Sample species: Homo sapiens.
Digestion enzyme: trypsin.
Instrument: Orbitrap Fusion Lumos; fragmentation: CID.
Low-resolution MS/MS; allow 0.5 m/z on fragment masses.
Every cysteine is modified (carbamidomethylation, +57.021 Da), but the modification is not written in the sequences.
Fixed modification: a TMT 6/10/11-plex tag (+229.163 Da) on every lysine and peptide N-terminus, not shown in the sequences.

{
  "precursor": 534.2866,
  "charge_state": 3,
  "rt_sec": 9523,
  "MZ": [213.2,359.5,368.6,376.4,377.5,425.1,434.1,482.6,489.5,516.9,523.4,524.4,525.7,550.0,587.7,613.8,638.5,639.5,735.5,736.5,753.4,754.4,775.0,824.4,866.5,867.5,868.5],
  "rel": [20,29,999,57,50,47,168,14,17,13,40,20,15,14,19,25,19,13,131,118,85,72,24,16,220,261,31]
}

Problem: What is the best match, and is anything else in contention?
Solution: TCDFLPDFK (very strong)

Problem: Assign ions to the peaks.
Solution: y1 +K 376.4, y2 +F 523.4, y3 +D 638.5, y4 +P 735.5, y4 2+ 368.6, b4 753.4, b5 +L 866.5, b5 2+ 434.1